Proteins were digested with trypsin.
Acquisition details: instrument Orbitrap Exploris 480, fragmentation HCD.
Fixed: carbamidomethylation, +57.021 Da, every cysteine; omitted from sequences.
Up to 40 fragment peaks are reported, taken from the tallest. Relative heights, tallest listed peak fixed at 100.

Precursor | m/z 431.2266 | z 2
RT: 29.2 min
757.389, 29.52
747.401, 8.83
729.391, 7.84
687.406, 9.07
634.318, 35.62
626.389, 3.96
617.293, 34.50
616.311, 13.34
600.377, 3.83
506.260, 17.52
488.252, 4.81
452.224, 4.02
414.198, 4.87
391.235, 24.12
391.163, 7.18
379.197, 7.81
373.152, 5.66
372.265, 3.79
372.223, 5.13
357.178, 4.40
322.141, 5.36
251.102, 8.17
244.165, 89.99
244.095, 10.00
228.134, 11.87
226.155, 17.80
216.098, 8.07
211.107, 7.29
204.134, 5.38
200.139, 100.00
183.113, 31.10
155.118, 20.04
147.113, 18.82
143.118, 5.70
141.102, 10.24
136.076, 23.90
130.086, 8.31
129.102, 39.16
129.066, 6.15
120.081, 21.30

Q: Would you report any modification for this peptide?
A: No, none to report.

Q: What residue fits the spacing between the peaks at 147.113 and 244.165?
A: A residue mass of 97.053, that of proline (P), matches the observed gap of 97.052.

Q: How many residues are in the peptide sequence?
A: A total of 7 residues.

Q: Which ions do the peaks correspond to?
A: 120.081: immonium F; 129.102: y1-H2O; 130.086: y1-NH3; 147.113: y1; 200.139: a2; 211.107: b2-NH3; 226.155: y2-H2O; 228.134: b2; 244.165: y2; 357.178: internal LQD; 391.163: internal QDF; 391.235: y3; 488.252: y4-H2O; 506.260: y4; 616.311: y5-H2O; 617.293: y5-NH3; 634.318: y5; 729.391: y6-H2O; 747.401: y6

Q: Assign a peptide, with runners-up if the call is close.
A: NLQDFPK
Probability: 0.99

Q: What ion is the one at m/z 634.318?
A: m/z 634.318 is labelled y5, which refers to the last 5 residues (QDFPK), charge 1+.